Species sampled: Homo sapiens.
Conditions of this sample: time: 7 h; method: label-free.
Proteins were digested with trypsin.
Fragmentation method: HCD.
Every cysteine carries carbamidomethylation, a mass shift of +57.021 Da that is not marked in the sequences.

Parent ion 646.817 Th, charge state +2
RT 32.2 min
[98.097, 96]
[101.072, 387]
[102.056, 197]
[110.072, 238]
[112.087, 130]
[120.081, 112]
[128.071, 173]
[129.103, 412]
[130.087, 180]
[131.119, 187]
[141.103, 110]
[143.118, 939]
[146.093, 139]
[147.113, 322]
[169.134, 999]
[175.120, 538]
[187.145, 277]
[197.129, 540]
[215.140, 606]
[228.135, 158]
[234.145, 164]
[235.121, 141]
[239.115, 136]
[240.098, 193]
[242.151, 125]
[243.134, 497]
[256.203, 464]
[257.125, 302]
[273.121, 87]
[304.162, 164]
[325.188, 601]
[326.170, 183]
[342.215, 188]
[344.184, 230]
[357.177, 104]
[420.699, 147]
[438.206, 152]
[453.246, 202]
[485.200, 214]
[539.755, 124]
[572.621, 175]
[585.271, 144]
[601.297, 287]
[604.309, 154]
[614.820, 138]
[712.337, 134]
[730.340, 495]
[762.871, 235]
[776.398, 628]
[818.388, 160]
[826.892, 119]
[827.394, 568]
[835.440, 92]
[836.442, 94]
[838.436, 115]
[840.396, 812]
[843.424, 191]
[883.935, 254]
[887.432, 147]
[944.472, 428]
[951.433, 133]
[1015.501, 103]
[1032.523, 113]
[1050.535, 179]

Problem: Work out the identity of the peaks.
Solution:
101.072 imm. Q
120.081 imm. F
129.103 y1-H2O
130.087 y1-NH3
147.113 y1
169.134 a2
197.129 b2
325.188 b3
420.699 y8^2
438.206 y4
453.246 b4
539.755 y10-H2O^2
585.271 y5
614.820 p-CH4SO^2
776.398 y8-CH4SO
840.396 y8
951.433 y9-NH3

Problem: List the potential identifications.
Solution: PVQQPSAFGSM(ox)K - very strong

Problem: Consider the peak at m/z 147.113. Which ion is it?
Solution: Peak at m/z 147.113, assigned y1: the last residue (K), charge 1+.